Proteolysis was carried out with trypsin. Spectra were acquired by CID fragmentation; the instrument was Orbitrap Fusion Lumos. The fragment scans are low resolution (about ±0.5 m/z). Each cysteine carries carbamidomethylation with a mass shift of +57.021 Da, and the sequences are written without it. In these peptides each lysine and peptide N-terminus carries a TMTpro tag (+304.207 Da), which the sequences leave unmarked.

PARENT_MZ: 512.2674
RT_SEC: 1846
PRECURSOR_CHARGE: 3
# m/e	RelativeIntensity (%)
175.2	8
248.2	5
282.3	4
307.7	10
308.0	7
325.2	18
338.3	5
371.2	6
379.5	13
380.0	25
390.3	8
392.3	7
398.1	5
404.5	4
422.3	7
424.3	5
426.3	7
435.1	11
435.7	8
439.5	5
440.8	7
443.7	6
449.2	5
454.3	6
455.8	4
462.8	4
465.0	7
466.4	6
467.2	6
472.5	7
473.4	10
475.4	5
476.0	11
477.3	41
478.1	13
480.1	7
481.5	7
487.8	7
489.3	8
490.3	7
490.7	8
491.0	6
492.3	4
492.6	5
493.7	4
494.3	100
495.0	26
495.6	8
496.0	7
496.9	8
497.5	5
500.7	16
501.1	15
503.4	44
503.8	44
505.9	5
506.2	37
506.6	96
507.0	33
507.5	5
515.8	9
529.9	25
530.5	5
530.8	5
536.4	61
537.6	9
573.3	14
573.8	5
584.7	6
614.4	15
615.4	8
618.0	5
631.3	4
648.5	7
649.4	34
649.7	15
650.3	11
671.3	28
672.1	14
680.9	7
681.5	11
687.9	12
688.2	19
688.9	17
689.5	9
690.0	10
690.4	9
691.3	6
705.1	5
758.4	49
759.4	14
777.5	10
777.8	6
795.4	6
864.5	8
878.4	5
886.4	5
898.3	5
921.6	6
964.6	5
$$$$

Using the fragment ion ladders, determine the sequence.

The precursor at m/z 512.2674 with charge 3+ has a neutral mass of 1533.780 Da.

For the y series, read from the C-terminus and start from water plus a proton (19.018):
y1 175.2: +156.2 = R
y3 390.3: +215.1 = tentatively N + T, or Q + S, order unknown
y4 477.3: +87.0 = S
y5 614.4: +137.1 = H
y6 671.3: +56.9 = G
y7 758.4: +87.1 = S
y8 886.4: +128.0 = Q
MH+ exceeds the last y ion by 648.4, corresponding to residues left unassigned

Start at 1.007 (a proton) and follow the b series from the N-terminus:
b1 392.3: +391.3 = S with the terminal +304.21
b3 536.4: +144.1 = tentatively G + S, order unknown
b4 649.4: +113.0 = L/I
b5 777.5: +128.1 = Q
b6 864.5: +87.0 = S
b7 921.6: +57.1 = G

The steps fix S(144.1 Da)LQSGHS(215.1 Da)R, where a mass stands for residues that they leave open. L = Leu or Ile.

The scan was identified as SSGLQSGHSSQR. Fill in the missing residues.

144.1 = SG (calculated 144.053)
215.1 = SQ (calculated 215.091)
Calculated mass 1533.782 Da; observed 1533.780 Da.

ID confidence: 99%
Peak annotations: 175.2 (y1); 307.7 (y5(2+)); 380.0 (y7(2+)); 390.3 (y3); 392.3 (b1); 443.7 (y8(2+)); 477.3 (y4); 478.1 (y4 M+1); 500.7 (y9(2+)); 506.6 (prec-H2O(3+)); 529.9 (b8(2+)); 536.4 (b3); 537.6 (b3 M+1); 573.3 (b9(2+)); 614.4 (y5); 615.4 (y5 M+1); 649.4 (b4); 671.3 (y6); 680.9 (b11(2+)); 758.4 (y7); 759.4 (y7 M+1); 777.5 (b5); 864.5 (b6); 886.4 (y8); 921.6 (b7)